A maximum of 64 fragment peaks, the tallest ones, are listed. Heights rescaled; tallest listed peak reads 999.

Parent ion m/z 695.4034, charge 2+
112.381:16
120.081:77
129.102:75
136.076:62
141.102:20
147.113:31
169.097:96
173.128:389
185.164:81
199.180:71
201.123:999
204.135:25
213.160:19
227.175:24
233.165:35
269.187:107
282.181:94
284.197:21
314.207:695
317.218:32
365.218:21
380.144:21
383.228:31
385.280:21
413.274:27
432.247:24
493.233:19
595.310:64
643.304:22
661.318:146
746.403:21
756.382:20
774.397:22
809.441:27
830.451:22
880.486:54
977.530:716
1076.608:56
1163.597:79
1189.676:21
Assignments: 147.113 -> y1, 204.135 -> y2, 317.218 -> y3, 432.247 -> y4, 595.310 -> y5, 809.441 -> y7, 880.486 -> y8, 977.530 -> y9, 1076.608 -> y10, 1189.676 -> y11, 201.123 -> b2, 314.207 -> b3, 413.274 -> b4, 129.102 -> y1-H2O, 173.128 -> a2, 385.280 -> a4, 141.102 -> PA-CO internal, 169.097 -> PA internal, 185.164 -> LV-CO internal, 199.180 -> LL-CO internal, 213.160 -> LV internal, 227.175 -> LL internal, 282.181 -> PAL internal, 380.144 -> TYD internal, 383.228 -> PALT internal, 493.233 -> LTYD internal, 661.318 -> PALTYD internal, 136.076 -> Y immonium
ID: SLLVPALTYDIGK
Certainty: secure
Alternative assignments: -
PTMs: none | Theoretical neutral mass: 1388.7915 Da | Mass error: +0.5 ppm | Bond coverage: 10 of 12 | Order not fixed by the main ion series: S1-L2, L7-T8

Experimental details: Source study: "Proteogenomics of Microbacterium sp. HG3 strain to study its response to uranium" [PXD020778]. Organism of origin: Microbacterium sp. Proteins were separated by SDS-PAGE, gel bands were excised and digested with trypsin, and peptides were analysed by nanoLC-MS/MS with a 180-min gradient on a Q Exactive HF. Sample details: strain: HG3. The digest was prepared with trypsin. The mass spectrometer used for acquisition was Q Exactive HF.